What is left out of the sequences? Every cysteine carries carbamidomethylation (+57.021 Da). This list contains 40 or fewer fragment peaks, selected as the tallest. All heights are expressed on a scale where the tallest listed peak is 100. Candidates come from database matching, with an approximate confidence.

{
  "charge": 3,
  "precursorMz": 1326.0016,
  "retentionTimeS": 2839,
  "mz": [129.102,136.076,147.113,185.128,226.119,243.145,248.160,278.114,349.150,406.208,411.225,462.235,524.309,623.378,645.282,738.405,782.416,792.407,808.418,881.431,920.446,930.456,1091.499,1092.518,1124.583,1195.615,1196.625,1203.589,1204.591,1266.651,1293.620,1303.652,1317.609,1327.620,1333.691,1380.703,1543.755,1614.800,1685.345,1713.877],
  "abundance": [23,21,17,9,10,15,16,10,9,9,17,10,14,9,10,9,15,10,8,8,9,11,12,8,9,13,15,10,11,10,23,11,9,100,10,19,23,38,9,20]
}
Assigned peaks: y1 +K = 147.11 | y2 +T = 248.16 | y3 +Y = 411.23 | y4 +L = 524.31 | y5 +V = 623.38 | y6 +D = 738.41 | y9 +EEK = 1124.58 | y10 +A = 1195.62 | y11 +A = 1266.65 | y12 +N = 1380.70 | y13 +Y = 1543.76 | y14 +A = 1614.80 | y15 +V = 1713.88 | b2 +IA = 185.13 | b4 +YN = 462.24 | b6 +KW(ox) = 792.41 | b11 = 1333.69 | y1-H2O = 129.10 | y31-NH3(2+) = 1685.35 | b10-NH3 = 1203.59 | b16-NH3(2+) = 881.43 | b17-H2O(2+) = 930.46 | NK internal = 243.15 | YN internal = 278.11 | AYN internal = 349.15 | YNK internal = 406.21 | immonium Y = 136.08 | y10 M+1 = 1196.63 | b10-NH3 M+1 = 1204.59
Likeliest peptide: IAYNKW(ox)QNSVLTAGSEVSNALVAYNAAEEKDVLYTK [moderate, 70%]

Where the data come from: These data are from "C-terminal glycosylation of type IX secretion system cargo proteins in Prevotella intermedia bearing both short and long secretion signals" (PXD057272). In terms of species, the sample is from Prevotella intermedia ATCC 25611 = DSM 20706. The sample: strain: ATCC 25611; medium: brain-heart infusion and tryptic soy broth with hemin, vitamin K and cysteine; time: 24 h growth. The enzyme used for digestion was trypsin. Run on Orbitrap Fusion Lumos.